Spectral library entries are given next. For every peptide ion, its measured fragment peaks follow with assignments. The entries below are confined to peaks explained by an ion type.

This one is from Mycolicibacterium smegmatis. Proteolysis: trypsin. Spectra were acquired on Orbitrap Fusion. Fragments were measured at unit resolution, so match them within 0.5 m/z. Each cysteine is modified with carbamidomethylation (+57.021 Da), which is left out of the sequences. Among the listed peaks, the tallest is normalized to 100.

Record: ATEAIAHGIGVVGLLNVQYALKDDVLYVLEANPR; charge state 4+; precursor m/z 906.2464
136.1 77 imm. Y
175.1 17 y1
255.2 17 y2-NH3
272.2 30 y2
386.2 18 y3
457.3 57 y4
458.2 24 y4+i
586.3 78 y5
587.3 15 y5+i
699.5 100 y6
700.4 34 y6+i
798.5 50 y7
808.7 18 b17^2
864.4 18 b9
921.5 22 b10
961.5 40 y8
962.5 28 y8+i
1020.6 28 b11
1021.6 18 b11+i
1074.5 15 y9
1110.8 13 y19^2
1119.7 17 b12
1176.7 17 b13
1177.7 14 b13+i
1225.0 19 b24^2
1275.0 32 b25^2
1289.7 14 b14
1290.8 14 b14+i
1331.5 13 b26^2
P(correct): 99%

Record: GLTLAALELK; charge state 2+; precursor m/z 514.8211
129.1 12 y1-H2O
143.1 99 a2
147.2 22 y1
171.1 37 b2
242.2 8 y2-H2O
243.2 12 y2-NH3
254.2 35 b3-H2O
260.2 36 y2
272.1 30 b3
357.2 12 a4
367.2 9 b4-H2O
371.2 13 y3-H2O
385.2 24 b4
389.2 13 y3
502.3 20 y4
505.8 6 precursor-H2O^2
573.4 37 y5
574.5 9 y5+i
644.4 100 y6
645.4 18 y6+i
757.6 35 y7
758.6 10 y7+i
858.6 33 y8
859.5 9 y8+i
P(correct): 99%

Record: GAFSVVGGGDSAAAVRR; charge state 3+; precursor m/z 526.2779
120.2 11 imm. F
129.1 11 b2
175.2 13 y1
276.1 5 b3
345.2 15 b4-H2O
365.9 35 y7^2
480.3 11 y10^2
508.7 40 y11^2
558.7 100 y12^2
607.9 26 y13^2
651.5 29 y14^2
713.4 4 y7-NH3
P(correct): 99%